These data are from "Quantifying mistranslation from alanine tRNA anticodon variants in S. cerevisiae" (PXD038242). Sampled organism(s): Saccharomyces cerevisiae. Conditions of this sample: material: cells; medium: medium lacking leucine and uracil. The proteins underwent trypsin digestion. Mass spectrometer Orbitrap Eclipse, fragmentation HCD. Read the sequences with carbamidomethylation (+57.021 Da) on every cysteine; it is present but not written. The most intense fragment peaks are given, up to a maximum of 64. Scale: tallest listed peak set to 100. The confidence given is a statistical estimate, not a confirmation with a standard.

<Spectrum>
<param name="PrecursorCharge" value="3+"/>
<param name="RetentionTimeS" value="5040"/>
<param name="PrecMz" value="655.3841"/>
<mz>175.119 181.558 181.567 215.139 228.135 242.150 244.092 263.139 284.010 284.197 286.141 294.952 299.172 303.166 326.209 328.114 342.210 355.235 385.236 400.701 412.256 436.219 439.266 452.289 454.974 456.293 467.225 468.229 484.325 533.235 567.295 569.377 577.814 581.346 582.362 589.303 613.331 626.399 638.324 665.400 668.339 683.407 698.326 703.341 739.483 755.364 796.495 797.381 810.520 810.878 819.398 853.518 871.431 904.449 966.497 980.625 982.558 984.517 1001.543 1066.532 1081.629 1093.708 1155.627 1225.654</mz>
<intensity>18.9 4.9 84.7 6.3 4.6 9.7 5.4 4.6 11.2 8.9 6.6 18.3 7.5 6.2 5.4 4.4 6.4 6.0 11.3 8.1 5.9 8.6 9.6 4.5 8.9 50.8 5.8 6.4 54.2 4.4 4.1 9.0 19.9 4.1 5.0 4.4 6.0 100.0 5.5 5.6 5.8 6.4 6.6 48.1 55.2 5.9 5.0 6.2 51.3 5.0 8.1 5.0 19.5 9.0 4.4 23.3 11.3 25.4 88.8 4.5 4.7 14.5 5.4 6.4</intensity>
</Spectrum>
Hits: {"K(ac)PGYTNPALK(ac)ALGIPALR": "30%"}
Precursor neutral mass: 1963.130 Da
Marked peaks: 626.399 y(6) | 739.483 y(7) | 810.520 y(8) | 456.293 y(4) | 703.341 b(6) | 984.517 b(9) | 980.625 y(9) | 577.814 b(10) 2+ | 871.431 b(8) | 175.119 y(1) | 1093.708 y(10) | 242.150 int. K(ac)A | 439.266 y(4)-NH3 | 569.377 y(5) | 284.197 int. LK(ac) | 436.219 b(8) 2+ | 400.701 b(7) 2+ | 1225.654 b(11) | 342.210 y(3)-NH3 | 355.235 int. ALK(ac) | 613.331 b(11) 2+ | 412.256 int. K(ac)ALG | 452.289 int. PALK(ac) | 533.235 int. PGYTN | 966.497 b(9)-H2O | 589.303 b(5)